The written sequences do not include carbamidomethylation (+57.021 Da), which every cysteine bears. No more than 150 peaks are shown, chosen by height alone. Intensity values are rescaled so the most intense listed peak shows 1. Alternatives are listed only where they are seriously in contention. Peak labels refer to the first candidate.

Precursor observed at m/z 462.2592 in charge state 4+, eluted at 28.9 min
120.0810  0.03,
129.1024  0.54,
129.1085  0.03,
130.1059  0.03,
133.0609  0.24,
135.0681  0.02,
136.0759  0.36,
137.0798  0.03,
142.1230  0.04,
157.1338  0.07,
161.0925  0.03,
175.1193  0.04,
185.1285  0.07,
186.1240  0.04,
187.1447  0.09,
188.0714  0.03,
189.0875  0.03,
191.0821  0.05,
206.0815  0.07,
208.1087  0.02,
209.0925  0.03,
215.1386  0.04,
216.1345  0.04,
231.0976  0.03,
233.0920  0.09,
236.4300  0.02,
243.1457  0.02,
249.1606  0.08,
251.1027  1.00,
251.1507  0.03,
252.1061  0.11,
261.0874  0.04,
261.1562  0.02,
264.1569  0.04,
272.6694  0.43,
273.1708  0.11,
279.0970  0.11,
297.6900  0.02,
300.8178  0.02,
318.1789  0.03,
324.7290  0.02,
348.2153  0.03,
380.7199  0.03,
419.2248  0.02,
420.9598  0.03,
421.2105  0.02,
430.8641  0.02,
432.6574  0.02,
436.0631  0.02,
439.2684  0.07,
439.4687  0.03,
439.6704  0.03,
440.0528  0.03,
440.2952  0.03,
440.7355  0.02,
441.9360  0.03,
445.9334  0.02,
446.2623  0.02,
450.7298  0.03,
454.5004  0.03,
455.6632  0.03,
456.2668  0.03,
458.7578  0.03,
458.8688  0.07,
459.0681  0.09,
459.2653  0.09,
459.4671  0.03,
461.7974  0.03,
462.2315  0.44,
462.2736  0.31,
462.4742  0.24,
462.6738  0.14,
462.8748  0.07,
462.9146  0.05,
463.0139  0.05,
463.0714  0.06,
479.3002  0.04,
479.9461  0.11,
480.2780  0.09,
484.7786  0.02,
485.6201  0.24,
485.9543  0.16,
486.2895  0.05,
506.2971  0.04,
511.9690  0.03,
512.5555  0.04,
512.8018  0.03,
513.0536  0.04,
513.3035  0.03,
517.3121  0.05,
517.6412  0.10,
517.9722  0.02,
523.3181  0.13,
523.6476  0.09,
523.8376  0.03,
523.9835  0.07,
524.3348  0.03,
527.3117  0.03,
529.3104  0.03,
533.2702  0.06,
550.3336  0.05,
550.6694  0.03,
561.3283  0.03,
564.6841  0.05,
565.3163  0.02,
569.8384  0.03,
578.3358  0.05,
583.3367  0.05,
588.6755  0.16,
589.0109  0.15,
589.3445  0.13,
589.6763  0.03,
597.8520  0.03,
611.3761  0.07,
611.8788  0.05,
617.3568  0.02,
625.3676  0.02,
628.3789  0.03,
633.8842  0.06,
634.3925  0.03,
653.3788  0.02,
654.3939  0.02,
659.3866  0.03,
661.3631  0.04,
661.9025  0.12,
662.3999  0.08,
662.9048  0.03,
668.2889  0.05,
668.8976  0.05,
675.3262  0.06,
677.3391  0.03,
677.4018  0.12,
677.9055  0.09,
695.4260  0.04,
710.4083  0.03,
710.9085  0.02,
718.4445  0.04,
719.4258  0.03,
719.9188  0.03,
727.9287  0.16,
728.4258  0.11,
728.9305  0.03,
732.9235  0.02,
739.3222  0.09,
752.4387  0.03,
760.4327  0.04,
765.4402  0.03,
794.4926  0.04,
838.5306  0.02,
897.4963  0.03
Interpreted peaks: {"133.0609": "y1 +N", "261.1562": "y2 +K", "318.1789": "y3 +G", "419.2248": "y4 +T", "533.2702": "y5 +N", "661.3631": "y6 +K", "760.4327": "y7 +V", "380.7199": "y7++", "897.4963": "y8 +H", "569.8384": "y10++ +KL", "633.8842": "y11++ +K", "677.4018": "y12++ +S", "727.9287": "y13++ +T", "485.6201": "y13+++", "523.3181": "y14+++ +I", "279.0970": "b2 +DY", "243.1457": "y2-H2O", "440.7355": "y8-NH3++", "561.3283": "y10-NH3++", "625.3676": "y11-NH3++", "668.8976": "y12-NH3++", "261.0874": "b2-H2O", "251.1027": "a2", "136.0759": "imm(Y)", "137.0798": "imm(Y) M+1", "252.1061": "a2 M+1", "485.9543": "y13+++ M+1", "486.2895": "y13+++ M+2", "523.6476": "y14+++ M+1", "523.9835": "y14+++ M+2", "677.9055": "y12++ M+1", "728.4258": "y13++ M+1", "728.9305": "y13++ M+2"}
Peptide: DYITSKKLHVKNTGKN [99%]
PTMs: none
Theoretical neutral mass: 1845.0108 Da
Share of listed intensity explained: 34%
Bond coverage: 13 of 15
Protein match: FACT complex subunit SSRP1 (LOC113501845, A0A7E5WEV0)
Order taken from the database: D1-Y2, K7-L8

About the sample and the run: Sample: Trichoplusia ni. The sample: strain: High Five cells; material: purified recombinant human UBR4/KCMF1/CALM1 complex with copurified insect proteins; extract: HisTrap affinity and size-exclusion purification. The protease used was Asp-N. Run on Orbitrap Exploris 480, fragmented with HCD.